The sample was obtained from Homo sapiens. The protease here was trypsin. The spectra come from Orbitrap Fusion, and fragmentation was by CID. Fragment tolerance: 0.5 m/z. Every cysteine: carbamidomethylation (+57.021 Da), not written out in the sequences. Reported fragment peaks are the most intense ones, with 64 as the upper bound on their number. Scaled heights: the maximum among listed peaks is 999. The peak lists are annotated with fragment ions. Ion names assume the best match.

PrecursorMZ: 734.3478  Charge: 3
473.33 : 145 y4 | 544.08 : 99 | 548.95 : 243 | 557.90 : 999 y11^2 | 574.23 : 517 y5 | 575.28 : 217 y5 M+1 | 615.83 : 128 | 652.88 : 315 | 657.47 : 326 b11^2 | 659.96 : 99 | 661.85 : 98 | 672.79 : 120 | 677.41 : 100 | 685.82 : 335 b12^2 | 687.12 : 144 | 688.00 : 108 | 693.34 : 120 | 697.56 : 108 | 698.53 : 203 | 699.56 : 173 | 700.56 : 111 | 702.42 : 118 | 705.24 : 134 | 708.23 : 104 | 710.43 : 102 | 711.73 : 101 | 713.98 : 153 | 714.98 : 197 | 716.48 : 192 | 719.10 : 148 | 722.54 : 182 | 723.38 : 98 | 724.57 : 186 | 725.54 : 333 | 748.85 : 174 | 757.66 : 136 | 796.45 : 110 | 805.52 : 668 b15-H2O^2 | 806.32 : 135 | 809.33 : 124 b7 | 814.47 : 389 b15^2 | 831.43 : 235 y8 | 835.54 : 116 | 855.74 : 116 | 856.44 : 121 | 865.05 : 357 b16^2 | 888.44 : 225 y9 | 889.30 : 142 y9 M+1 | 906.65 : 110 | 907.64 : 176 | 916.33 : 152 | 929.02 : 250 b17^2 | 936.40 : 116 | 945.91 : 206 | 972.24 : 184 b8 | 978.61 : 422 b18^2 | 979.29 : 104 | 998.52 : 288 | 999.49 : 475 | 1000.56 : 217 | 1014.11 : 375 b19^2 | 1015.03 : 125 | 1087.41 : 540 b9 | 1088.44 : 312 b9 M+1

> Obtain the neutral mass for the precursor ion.
With 1.00728 as the proton mass, (m/z − 1.00728) × 3 = 2200.022 Da.

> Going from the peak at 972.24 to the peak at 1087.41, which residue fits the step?
The distance between the peaks is 115.17, which fits the residue mass of aspartate (D), 115.03.

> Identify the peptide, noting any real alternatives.
DHPQSPFYDPEGGSITQVAR
P(correct): 0.99

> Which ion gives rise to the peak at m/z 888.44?
The peak at m/z 888.44 is y9: the last 9 residues (GGSITQVAR), charge 1+.